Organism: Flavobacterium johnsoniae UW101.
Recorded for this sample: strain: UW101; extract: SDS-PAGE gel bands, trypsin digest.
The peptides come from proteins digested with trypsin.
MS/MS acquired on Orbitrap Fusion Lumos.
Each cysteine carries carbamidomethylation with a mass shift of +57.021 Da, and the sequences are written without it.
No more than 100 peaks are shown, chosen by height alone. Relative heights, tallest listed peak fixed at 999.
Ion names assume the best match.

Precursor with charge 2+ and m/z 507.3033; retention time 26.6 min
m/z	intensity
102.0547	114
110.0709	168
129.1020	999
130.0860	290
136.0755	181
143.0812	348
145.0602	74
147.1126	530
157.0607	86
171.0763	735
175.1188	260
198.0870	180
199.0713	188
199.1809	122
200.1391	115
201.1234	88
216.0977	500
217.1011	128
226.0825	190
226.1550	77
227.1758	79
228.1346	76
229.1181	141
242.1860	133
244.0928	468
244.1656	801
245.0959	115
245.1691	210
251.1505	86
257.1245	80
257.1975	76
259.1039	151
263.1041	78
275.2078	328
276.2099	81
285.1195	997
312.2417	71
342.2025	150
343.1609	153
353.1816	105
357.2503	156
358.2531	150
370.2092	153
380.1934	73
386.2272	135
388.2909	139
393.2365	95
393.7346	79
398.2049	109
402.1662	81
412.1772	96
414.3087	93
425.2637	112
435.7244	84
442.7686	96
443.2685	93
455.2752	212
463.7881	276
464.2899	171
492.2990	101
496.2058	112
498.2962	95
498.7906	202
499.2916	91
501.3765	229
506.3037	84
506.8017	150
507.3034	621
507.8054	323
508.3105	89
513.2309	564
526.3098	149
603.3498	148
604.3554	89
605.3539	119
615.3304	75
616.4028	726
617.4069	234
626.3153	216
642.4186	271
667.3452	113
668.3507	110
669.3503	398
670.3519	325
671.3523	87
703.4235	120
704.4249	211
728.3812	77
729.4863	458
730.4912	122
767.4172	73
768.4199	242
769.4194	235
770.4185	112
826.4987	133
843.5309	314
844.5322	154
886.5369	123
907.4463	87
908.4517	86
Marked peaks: 129.1020: y1-H2O | 130.0860: y1-NH3 | 143.0812: a2 | 147.1126: y1 | 171.0763: b2 | 257.1245: a3 | 257.1975: y2-H2O | 275.2078: y2 | 276.2099: y2 iso1 | 285.1195: b3 | 342.2025: int. IDL | 343.1609: int. NID | 370.2092: a4 | 380.1934: b4-H2O | 388.2909: y3 | 398.2049: b4 | 496.2058: b5-NH3 | 498.2962: precursor-H2O++ | 498.7906: precursor-NH3++ | 499.2916: precursor-NH3++ iso1 | 501.3765: y4 | 507.3034: precursor++ | 507.8054: precursor++ iso1 | 508.3105: precursor++ iso2 | 513.2309: b5 | 616.4028: y5 | 617.4069: y5 iso1 | 626.3153: b6 | 729.4863: y6 | 730.4912: y6 iso1 | 826.4987: y7-NH3 | 843.5309: y7 | 844.5322: y7 iso1
ID: (+26.02)-SGNIDLLKK
Probability correct: 70%
Measured neutral mass: 1012.592 Da